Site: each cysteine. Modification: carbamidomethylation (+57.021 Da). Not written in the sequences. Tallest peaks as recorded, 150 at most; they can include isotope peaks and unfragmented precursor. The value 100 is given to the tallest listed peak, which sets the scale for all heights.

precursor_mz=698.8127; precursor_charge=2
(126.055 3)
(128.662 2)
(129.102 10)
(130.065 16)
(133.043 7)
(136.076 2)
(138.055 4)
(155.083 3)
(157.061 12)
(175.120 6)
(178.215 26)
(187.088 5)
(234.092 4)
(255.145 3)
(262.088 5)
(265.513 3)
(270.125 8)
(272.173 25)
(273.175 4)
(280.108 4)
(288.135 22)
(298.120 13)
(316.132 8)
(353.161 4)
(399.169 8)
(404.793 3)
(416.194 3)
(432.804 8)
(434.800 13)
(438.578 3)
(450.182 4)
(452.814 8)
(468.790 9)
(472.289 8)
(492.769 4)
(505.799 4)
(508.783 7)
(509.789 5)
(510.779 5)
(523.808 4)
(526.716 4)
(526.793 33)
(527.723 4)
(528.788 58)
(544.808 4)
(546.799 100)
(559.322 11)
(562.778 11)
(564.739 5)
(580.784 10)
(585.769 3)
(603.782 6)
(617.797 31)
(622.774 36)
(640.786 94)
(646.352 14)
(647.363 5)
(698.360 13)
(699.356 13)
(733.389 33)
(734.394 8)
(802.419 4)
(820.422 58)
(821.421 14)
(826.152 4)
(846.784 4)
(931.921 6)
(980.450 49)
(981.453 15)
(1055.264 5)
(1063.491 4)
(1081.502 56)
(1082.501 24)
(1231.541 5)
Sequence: EWTCSSSSSLPR - 99%
Modifications: only the fixed ones
Elemental formula: C57H89N17O22S
Calculated monoisotopic mass: 1395.6089 Da
Error: +1.4 ppm
Explained intensity: 38%
Bond coverage: 9 of 11
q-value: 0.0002
Measured neutral mass: 1395.611 Da
Matched peaks: y8 at 820.422, y10 at 1081.502, y9 at 980.450, y7 at 733.389, y2 at 272.173, y10 iso1 at 1082.501, a2 at 288.135, y9 iso1 at 981.453, y6 at 646.352, y8 iso1 at 821.421, b2-H2O at 298.120, y5 at 559.322, b2 at 316.132, y7 iso1 at 734.394, b3-H2O at 399.169, y4 at 472.289, C(cam) immonium at 133.043, y1 at 175.120, y8-H2O at 802.419, y2 iso1 at 273.175, y10-H2O at 1063.491, y2-NH3 at 255.145

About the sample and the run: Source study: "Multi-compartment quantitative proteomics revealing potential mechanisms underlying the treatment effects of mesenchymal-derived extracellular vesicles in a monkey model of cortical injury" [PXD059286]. Organism of origin: Macaca mulatta. Conditions of this sample: material: depleted plasma; health: cortical injury of primary motor cortex; time: 14 days after injury (before second infusion). The protein sample was treated with trypsin for digestion. Fragmentation by HCD; spectra measured on Orbitrap Fusion Lumos.